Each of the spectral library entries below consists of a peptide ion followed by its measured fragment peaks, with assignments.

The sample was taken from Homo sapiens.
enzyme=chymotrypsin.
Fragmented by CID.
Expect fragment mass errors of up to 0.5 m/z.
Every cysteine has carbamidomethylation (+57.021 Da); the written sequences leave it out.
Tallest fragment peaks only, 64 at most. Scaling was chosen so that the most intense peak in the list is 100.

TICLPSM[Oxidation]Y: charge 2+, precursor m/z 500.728
mz=165.05 int=3.2 ann=y1-NH3
mz=182.10 int=15.9 ann=y1
mz=187.21 int=5.8 ann=a2
mz=215.17 int=5.6 ann=b2
mz=274.20 int=1.8
mz=314.22 int=2.0
mz=329.13 int=5.1 ann=y2
mz=332.13 int=1.3
mz=369.26 int=5.1
mz=375.23 int=10.7 ann=b3
mz=393.68 int=1.8
mz=397.26 int=11.1
mz=398.17 int=2.5
mz=401.28 int=20.1
mz=410.29 int=3.5
mz=416.19 int=6.1 ann=y3
mz=426.16 int=1.4
mz=427.09 int=1.3
mz=428.29 int=1.9
mz=429.29 int=1.3
mz=434.58 int=1.8
mz=444.29 int=2.6
mz=446.24 int=2.6
mz=457.08 int=1.6
mz=460.22 int=4.7
mz=465.74 int=3.8
mz=468.86 int=8.8
mz=470.24 int=8.3 ann=b4-H2O
mz=471.13 int=1.9 ann=b4-H2O M+1
mz=477.96 int=4.8
mz=478.99 int=1.8
mz=482.39 int=6.4
mz=483.26 int=5.4
mz=486.98 int=2.8
mz=488.28 int=72.9 ann=b4
mz=489.28 int=11.4 ann=b4 M+1
mz=491.11 int=2.4
mz=491.96 int=25.5 ann=precursor-H2O++
mz=494.45 int=2.3
mz=513.24 int=100.0 ann=y4
mz=514.25 int=17.1 ann=y4 M+1
mz=527.99 int=3.3
mz=567.44 int=1.4
mz=584.49 int=5.1
mz=585.33 int=6.6 ann=b5
mz=626.34 int=6.2 ann=y5
mz=627.37 int=1.3 ann=y5 M+1
mz=635.69 int=1.5
mz=636.37 int=1.6
mz=649.01 int=12.2
mz=650.13 int=2.4
mz=654.34 int=1.7
mz=664.98 int=2.9
mz=672.32 int=4.7 ann=b6
mz=677.49 int=4.4
mz=743.31 int=1.6
mz=786.35 int=16.8 ann=y6
mz=787.33 int=4.4 ann=y6 M+1
mz=800.60 int=1.4
mz=801.36 int=5.0 ann=b7-H2O
mz=802.25 int=1.4 ann=b7-H2O M+1
mz=819.41 int=48.2 ann=b7
mz=820.41 int=11.5 ann=b7 M+1
mz=853.50 int=1.3
Confidence: 0.99

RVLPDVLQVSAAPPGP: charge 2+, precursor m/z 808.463
mz=367.21 int=55.1 ann=y4
mz=654.56 int=13.6
mz=663.20 int=62.1 ann=b6-NH3
mz=664.02 int=13.8 ann=b6-NH3 M+1
mz=665.44 int=10.4
mz=669.19 int=10.7
mz=673.96 int=8.5
mz=677.64 int=10.2
mz=695.07 int=9.8
mz=700.43 int=10.1
mz=707.59 int=9.0
mz=708.65 int=9.0
mz=709.42 int=8.4
mz=712.40 int=11.8
mz=717.76 int=23.1
mz=718.39 int=13.5
mz=722.51 int=9.3
mz=726.14 int=11.2
mz=727.20 int=11.0
mz=730.44 int=12.9
mz=737.09 int=13.1
mz=739.12 int=8.4
mz=740.20 int=15.5
mz=741.34 int=11.9
mz=743.45 int=12.5
mz=750.99 int=10.5
mz=758.38 int=16.7
mz=759.24 int=8.3
mz=761.31 int=10.9
mz=762.51 int=8.7
mz=764.60 int=16.7
mz=773.30 int=10.1
mz=782.57 int=8.4
mz=786.61 int=10.4
mz=787.76 int=13.1
mz=790.54 int=40.4
mz=792.42 int=10.0
mz=793.55 int=16.5 ann=b7
mz=796.59 int=22.0
mz=799.43 int=39.9 ann=precursor-H2O++
mz=831.54 int=15.1
mz=858.42 int=10.4
mz=879.73 int=11.4
mz=886.34 int=16.0
mz=930.55 int=9.6
mz=936.52 int=12.1 ann=y10
mz=967.57 int=9.2
mz=1020.63 int=11.0 ann=b9
mz=1026.53 int=9.8
mz=1052.70 int=35.4
mz=1053.65 int=8.7
mz=1097.46 int=22.9
mz=1098.44 int=18.7
mz=1099.42 int=8.7
mz=1101.28 int=8.9
mz=1109.71 int=29.1
mz=1110.48 int=12.4
mz=1123.26 int=8.6
mz=1178.68 int=8.3 ann=b11
mz=1249.71 int=100.0 ann=b12
mz=1250.71 int=26.9 ann=b12 M+1
mz=1333.59 int=11.2
mz=1385.74 int=13.8
mz=1386.75 int=14.4
Confidence: 0.99

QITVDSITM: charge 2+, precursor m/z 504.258
mz=150.14 int=18.1 ann=y1
mz=166.09 int=3.9
mz=173.13 int=24.2
mz=190.15 int=4.3
mz=201.20 int=21.5
mz=202.17 int=2.7
mz=233.12 int=2.4 ann=y2-H2O
mz=251.15 int=70.3 ann=y2
mz=252.08 int=4.3
mz=263.17 int=3.2
mz=316.23 int=9.2
mz=364.25 int=5.6 ann=y3
mz=391.96 int=6.2
mz=398.57 int=2.9
mz=401.30 int=3.7
mz=403.82 int=2.3
mz=407.31 int=7.6
mz=407.91 int=5.0
mz=412.48 int=20.9
mz=415.88 int=3.0
mz=421.18 int=56.1
mz=421.86 int=33.0
mz=425.22 int=4.2 ann=b4-NH3
mz=429.18 int=6.0
mz=429.88 int=62.2
mz=442.25 int=2.9 ann=b4
mz=444.25 int=3.5
mz=448.33 int=4.0
mz=451.23 int=6.0 ann=y4
mz=477.87 int=2.6
mz=480.55 int=2.6
mz=481.38 int=4.4
mz=486.45 int=57.7
mz=495.33 int=57.3 ann=precursor-H2O++
mz=521.99 int=4.5
mz=548.26 int=2.4 ann=y5-H2O
mz=557.32 int=4.6 ann=b5
mz=565.42 int=3.2
mz=566.25 int=6.2 ann=y5
mz=578.42 int=18.4
mz=579.39 int=7.6
mz=626.37 int=3.1 ann=b6-H2O
mz=641.47 int=12.8
mz=642.42 int=6.7
mz=644.30 int=7.6 ann=b6
mz=665.36 int=3.6 ann=y6
mz=691.47 int=7.0
mz=692.43 int=4.3
mz=721.40 int=5.3
mz=722.37 int=2.5
mz=739.38 int=42.0 ann=b7-H2O
mz=740.39 int=10.1
mz=745.28 int=7.6
mz=757.41 int=79.6 ann=b7
mz=758.45 int=19.5 ann=b7 M+1
mz=806.44 int=73.3
mz=807.43 int=54.0
mz=808.47 int=6.2
mz=840.45 int=24.7 ann=b8-H2O
mz=841.45 int=19.6
mz=842.48 int=8.1
mz=858.45 int=100.0 ann=b8
mz=859.45 int=29.1 ann=b8 M+1
mz=875.46 int=2.3
Confidence: 0.99

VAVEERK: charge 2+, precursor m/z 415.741
mz=129.21 int=2.6 ann=y1-H2O
mz=130.22 int=1.7
mz=143.18 int=13.6 ann=a2
mz=147.18 int=3.3 ann=y1
mz=171.18 int=24.2 ann=b2
mz=175.18 int=1.9
mz=203.16 int=1.6
mz=225.19 int=9.5
mz=229.15 int=4.0
mz=270.23 int=6.0 ann=b3
mz=300.22 int=2.1
mz=303.26 int=28.9 ann=y2
mz=304.24 int=3.6
mz=321.95 int=2.5
mz=330.86 int=100.0 ann=y5++
mz=342.63 int=1.6
mz=358.17 int=3.9
mz=358.96 int=1.7
mz=362.95 int=2.4
mz=366.40 int=69.2 ann=y6++
mz=371.29 int=3.6 ann=a4
mz=372.16 int=2.8
mz=381.24 int=1.9
mz=383.10 int=2.0
mz=385.19 int=1.7
mz=386.32 int=1.9
mz=388.21 int=2.0
mz=394.16 int=5.0
mz=397.47 int=3.1
mz=398.28 int=6.5
mz=399.19 int=6.5 ann=b4
mz=400.13 int=1.7 ann=b4 M+1
mz=403.63 int=1.7
mz=404.32 int=1.8
mz=406.66 int=18.0 ann=precursor-H2O++
mz=407.41 int=9.6
mz=409.59 int=5.1
mz=429.24 int=3.2
mz=432.29 int=20.6 ann=y3
mz=433.26 int=4.9 ann=y3 M+1
mz=485.95 int=1.8
mz=500.27 int=2.3 ann=a5
mz=514.26 int=1.6
mz=528.31 int=7.3 ann=b5
mz=532.29 int=4.1
mz=543.44 int=9.1
mz=544.32 int=3.3
mz=561.32 int=53.6 ann=y4
mz=562.32 int=10.9 ann=y4 M+1
mz=565.86 int=2.3
mz=572.10 int=5.7
mz=572.94 int=1.9
mz=596.31 int=1.7
mz=627.41 int=2.2
mz=642.40 int=3.6 ann=y5-H2O
mz=643.35 int=2.2
mz=660.39 int=71.2 ann=y5
mz=661.40 int=17.3 ann=y5 M+1
mz=684.37 int=7.9 ann=b6
mz=685.39 int=2.0 ann=b6 M+1
mz=702.41 int=6.7
mz=703.37 int=2.0
mz=731.41 int=13.4 ann=y6
mz=732.41 int=4.0 ann=y6 M+1
Confidence: 0.99

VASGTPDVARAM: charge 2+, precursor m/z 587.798
mz=217.24 int=3.7
mz=245.18 int=3.3
mz=246.19 int=2.5
mz=293.23 int=2.8
mz=311.19 int=2.2
mz=342.20 int=2.2
mz=345.17 int=3.5
mz=353.19 int=2.3
mz=370.21 int=3.3
mz=377.26 int=4.4 ann=y3
mz=380.27 int=8.8 ann=y7++
mz=388.22 int=2.9 ann=a5
mz=398.24 int=23.3 ann=b5-H2O
mz=399.20 int=3.1 ann=b5-H2O M+1
mz=403.20 int=2.9
mz=406.25 int=3.7
mz=407.14 int=2.3
mz=416.25 int=17.7 ann=b5
mz=448.23 int=7.1 ann=y4
mz=455.24 int=4.0
mz=456.21 int=2.7
mz=459.53 int=2.3
mz=465.44 int=4.0
mz=473.79 int=3.6
mz=483.09 int=2.4
mz=493.94 int=20.4 ann=y10-H2O++
mz=495.29 int=3.0 ann=b6-H2O
mz=498.20 int=6.1
mz=500.25 int=4.6
mz=502.88 int=13.2 ann=y10++
mz=504.24 int=5.0
mz=513.05 int=12.2
mz=514.03 int=16.5
mz=522.29 int=2.6
mz=529.33 int=3.0
mz=538.34 int=2.9
mz=542.28 int=2.7
mz=543.59 int=3.0
mz=547.31 int=3.4 ann=y5
mz=551.31 int=2.3
mz=565.97 int=3.1
mz=569.47 int=17.6
mz=570.24 int=22.7
mz=572.77 int=2.9
mz=578.75 int=100.0 ann=precursor-H2O++
mz=579.42 int=26.2
mz=606.00 int=2.2
mz=704.41 int=4.4
mz=705.45 int=2.8
mz=709.34 int=3.7 ann=b8-H2O
mz=727.51 int=3.4 ann=b8
mz=759.41 int=89.7 ann=y7
mz=760.41 int=14.6 ann=y7 M+1
mz=780.50 int=9.1 ann=b9-H2O
mz=781.44 int=3.3 ann=b9-H2O M+1
mz=860.46 int=5.2 ann=y8
mz=917.47 int=5.3 ann=y9
mz=918.49 int=2.3 ann=y9 M+1
mz=929.53 int=16.3
mz=930.54 int=9.4
mz=947.50 int=2.8
mz=954.57 int=3.1 ann=b10
mz=1004.50 int=12.0 ann=y10
mz=1005.48 int=3.5 ann=y10 M+1
Confidence: 0.99